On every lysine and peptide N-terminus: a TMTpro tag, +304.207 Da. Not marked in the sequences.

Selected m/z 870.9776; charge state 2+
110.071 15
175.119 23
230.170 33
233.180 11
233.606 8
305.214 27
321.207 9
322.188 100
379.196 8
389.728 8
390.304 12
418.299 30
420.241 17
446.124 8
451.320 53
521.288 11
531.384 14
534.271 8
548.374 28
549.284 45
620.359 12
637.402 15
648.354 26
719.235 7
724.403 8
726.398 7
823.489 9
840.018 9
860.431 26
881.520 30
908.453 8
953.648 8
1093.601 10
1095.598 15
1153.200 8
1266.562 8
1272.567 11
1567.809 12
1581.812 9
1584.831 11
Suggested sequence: DEVPDPFWK - 0.99
Modified residues: only the fixed ones
Monoisotopic mass: 1739.9380 Da
Share of listed intensity explained: 38%
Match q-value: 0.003
Organism: Mus musculus
Measured neutral mass: 1739.941 Da
Order not fixed by the main ion series: P4-D5, P6-F7
Assigned peaks: y1 (451.320); y2 (637.402); y4 (881.520); y6 (1093.601); b1 (420.241); b2 (549.284); b3 (648.354); b5 (860.431); a2 (521.288); a3 (620.359); whole tag (305.214)

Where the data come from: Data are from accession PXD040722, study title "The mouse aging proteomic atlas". Species sampled: Mus musculus. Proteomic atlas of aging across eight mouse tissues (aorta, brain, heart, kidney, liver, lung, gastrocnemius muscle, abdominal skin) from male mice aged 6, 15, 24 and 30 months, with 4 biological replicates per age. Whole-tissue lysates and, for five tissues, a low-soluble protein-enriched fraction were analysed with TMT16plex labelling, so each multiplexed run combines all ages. Conditions of this sample: strain: C57BL/6J; genotype: wild type; mixed in run: ages 6, 15, 24 and 30 months. Peptides were generated by digestion with trypsin. Instrument of acquisition: Orbitrap Fusion Lumos.